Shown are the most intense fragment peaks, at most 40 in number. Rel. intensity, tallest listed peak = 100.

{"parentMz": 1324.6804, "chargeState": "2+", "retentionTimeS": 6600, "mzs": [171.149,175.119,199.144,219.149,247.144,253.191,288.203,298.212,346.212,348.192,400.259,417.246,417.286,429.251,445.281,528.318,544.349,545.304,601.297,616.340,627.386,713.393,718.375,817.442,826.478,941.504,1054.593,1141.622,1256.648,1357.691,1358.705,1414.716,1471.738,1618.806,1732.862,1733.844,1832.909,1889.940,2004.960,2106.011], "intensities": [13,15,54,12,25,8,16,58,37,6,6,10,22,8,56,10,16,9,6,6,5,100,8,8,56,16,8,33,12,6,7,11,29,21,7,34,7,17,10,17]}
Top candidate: VVVFVTDGVNFGGTDSLDLPAQELR
ID confidence: medium, 75%
Also possible: something unlisted (very low, 25%)
Fragment annotation:
ion	m/z
y6	713.39
b3	298.21
y7	826.48
b4	445.28
b2	199.14
internal-VVF	346.21
y10	1141.62
y14	1471.74
internal-VF	247.14
a4	417.29
y15	1618.81
y8	941.50
b5	544.35
y2	288.20
y1	175.12
a2	171.15
y11	1256.65
internal-VF-CO	219.15
y13	1414.72
y3	417.25
y4	545.30
b8	817.44
y9	1054.59
y16	1732.86
y12 13C	1358.71
y5	616.34
y12	1357.69
internal-FVT	348.19
b6-H2O	627.39

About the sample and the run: Proteins were subjected to digestion with trypsin. The instrument used was Q Exactive HF.